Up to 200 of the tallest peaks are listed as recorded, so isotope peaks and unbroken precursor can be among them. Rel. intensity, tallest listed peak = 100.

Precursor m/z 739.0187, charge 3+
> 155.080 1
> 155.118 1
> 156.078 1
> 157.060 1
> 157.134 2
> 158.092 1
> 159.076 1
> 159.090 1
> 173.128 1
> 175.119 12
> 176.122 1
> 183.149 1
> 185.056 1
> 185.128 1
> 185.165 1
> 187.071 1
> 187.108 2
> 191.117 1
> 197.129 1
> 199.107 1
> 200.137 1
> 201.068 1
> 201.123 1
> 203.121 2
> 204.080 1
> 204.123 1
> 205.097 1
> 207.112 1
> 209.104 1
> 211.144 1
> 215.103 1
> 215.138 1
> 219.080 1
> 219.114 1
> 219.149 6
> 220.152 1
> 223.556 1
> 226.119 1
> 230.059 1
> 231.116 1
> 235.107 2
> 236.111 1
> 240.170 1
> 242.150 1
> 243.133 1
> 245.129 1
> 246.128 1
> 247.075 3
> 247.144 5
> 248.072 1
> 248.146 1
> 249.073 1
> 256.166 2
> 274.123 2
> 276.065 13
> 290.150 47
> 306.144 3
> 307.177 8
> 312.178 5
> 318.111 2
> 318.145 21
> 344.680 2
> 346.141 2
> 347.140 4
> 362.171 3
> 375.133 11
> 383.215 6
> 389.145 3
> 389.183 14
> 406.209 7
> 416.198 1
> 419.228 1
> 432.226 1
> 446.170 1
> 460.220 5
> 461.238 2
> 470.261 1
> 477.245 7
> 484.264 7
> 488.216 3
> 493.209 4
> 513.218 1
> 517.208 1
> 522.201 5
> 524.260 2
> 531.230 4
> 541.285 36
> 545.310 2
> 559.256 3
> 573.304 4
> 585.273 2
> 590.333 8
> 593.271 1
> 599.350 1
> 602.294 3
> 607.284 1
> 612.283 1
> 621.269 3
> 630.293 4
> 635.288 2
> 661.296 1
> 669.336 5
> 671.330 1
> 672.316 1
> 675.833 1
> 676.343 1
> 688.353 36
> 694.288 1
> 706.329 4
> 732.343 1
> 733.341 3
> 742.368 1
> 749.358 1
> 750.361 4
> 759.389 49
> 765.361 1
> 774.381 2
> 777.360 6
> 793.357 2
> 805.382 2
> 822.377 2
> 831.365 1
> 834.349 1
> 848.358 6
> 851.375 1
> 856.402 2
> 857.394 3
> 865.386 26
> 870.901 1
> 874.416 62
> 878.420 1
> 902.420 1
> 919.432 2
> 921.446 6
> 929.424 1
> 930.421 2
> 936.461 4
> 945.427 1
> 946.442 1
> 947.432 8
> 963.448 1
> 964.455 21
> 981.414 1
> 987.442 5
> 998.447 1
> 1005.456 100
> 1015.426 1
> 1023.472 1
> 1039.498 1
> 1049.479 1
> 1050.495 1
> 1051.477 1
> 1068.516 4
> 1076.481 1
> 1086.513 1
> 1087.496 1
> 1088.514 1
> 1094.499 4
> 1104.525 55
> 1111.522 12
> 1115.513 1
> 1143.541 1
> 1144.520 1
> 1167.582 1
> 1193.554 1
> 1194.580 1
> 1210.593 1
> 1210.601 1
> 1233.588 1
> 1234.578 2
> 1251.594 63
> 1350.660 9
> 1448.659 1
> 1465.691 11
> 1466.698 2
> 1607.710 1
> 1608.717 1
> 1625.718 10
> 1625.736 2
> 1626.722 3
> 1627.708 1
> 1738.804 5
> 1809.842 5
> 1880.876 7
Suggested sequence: [+43.0058]-KYAALC[+57.0215]DVFVMDAFGTAHR [90%]
PTMs: carbamylation on the N-terminus and carbamidomethylation on C6
Monoisotopic mass: 2214.0350 Da
Bonds covered: 17 of 18
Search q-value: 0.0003
From protein: Phosphoglycerate kinase (pgk, A0A6S5JWX2)
Location: 128-146
Precursor neutral mass: 2214.034 Da
Identified fragments: 175.12: y1; 312.18: y2; 383.22: y3; 484.26: y4; 541.29: y5; 688.35: y6; 344.68: y6++; 759.39: y7; 874.42: y8; 1005.46: y9; 1104.53: y10; 1251.59: y11; 1350.66: y12; 675.83: y12++; 1465.69: y13; 733.34: y13++; 1625.72: y14; 1738.80: y15; 1809.84: y16; 1880.88: y17; 406.21: b3; 477.25: b4; 590.33: b5; 750.36: b6; 865.39: b7; 964.46: b8; 1111.52: b9; 1210.59: b10; 158.09: y1-NH3; 524.26: y5-NH3; 742.37: y7-NH3; 856.40: y8-H2O; 857.39: y8-NH3; 987.44: y9-H2O; 1086.51: y10-H2O; 1087.50: y10-NH3; 1233.59: y11-H2O; 1234.58: y11-NH3; 1448.66: y13-NH3; 1607.71: y14-H2O; 318.15: b2-NH3; 389.18: b3-NH3; 460.22: b4-NH3; 573.30: b5-NH3; 732.34: b6-H2O; 848.36: b7-NH3; 946.44: b8-H2O; 947.43: b8-NH3; 1094.50: b9-NH3; 307.18: a2; 936.46: a8; 157.13: int. AL-CO; 159.08: int. GT; 185.13: int. AL; 187.07: int. DA; 187.11: int. DV-CO; 191.12: int. AF-CO; 203.12: int. VM-CO; 205.10: int. FG; 207.11: int. YA-CO; 209.10: int. AH; 215.10: int. DV; 219.08: int. MD-CO; 219.11: int. AF; 219.15: int. VF-CO; 231.12: int. VM; 235.11: int. YA; 246.13: int. LC[+57.0215]-CO; 247.08: int. MD; 247.14: int. VF; 248.07: int. C[+57.0215]D-CO; 256.17: int. AAL; 274.12: int. LC[+57.0215]; 276.07: int. C[+57.0215]D; 306.14: int. YAA; 318.11: int. MDA; 346.14: int. VMD; 362.17: int. DVF; 375.13: int. C[+57.0215]DV; 416.20: int. AALC[+57.0215]; 419.23: int. YAAL; 461.24: int. DVFV; 488.22: int. LC[+57.0215]DV; 493.21: int. FVMD; 522.20: int. C[+57.0215]DVF; 176.12: y1 isotope; 204.12: int. VM-CO isotope; 220.15: int. VF-CO isotope; 236.11: int. YA isotope; 248.15: int. VF isotope; 249.07: int. C[+57.0215]D-CO isotope; 1466.70: y13 isotope; 1608.72: y14-H2O isotope; 1626.72: y14 isotope

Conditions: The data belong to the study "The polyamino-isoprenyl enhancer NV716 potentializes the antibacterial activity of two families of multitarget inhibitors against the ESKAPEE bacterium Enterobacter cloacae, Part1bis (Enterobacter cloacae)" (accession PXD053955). Species of origin: Enterobacter cloacae. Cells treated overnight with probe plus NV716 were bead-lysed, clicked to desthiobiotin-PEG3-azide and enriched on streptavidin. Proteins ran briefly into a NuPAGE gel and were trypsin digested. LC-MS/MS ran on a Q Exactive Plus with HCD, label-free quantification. Sample conditions: strain: ATCC 23355; material: cell lysate; extract: streptavidin enrichment of click-labelled proteins. Digestion enzyme: trypsin. These spectra were measured on Q Exactive Plus. Peaks come from MaxQuant's processed lists, in which most multiply charged fragments are given as 1+.